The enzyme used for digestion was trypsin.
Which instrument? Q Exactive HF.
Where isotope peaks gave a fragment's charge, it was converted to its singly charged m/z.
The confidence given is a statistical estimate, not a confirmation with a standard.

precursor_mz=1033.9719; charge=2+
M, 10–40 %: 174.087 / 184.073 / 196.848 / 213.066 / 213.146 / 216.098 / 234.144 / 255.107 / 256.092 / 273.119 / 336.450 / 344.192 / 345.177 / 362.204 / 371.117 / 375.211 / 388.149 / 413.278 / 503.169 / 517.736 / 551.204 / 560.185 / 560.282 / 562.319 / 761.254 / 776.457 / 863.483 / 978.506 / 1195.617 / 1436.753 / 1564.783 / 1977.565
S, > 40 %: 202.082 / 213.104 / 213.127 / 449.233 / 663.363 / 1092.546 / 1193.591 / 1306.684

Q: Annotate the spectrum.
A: 174.09 a2 | 184.07 b2-18 | 202.08 b2 | 216.10 internal-TN | 234.14 y2 | 255.11 b3-18 | 256.09 b3-17 | 273.12 b3 | 344.19 y3-18 | 345.18 y3-17 | 362.20 y3 | 371.12 b4-17 | 388.15 b4 | 449.23 y4 | 503.17 b5 | 562.32 y5 | 663.36 y6 | 761.25 b7 | 776.46 y7 | 863.48 y8 | 978.51 y9 | 1092.55 y10 | 1193.59 y11 | 1306.68 y12 | 1564.78 y14

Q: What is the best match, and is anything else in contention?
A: NSADDEELTNDSLTLSQSK (near certain)

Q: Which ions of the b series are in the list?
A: b2, b3, b4, b5 and b7.

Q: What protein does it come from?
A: PHD finger protein 14 (PHF14, O94880), residues 279 to 297.

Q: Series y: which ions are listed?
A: y2, y3, y4, y5, y6, y7, y8, y9, y10, y11, y12 and y14.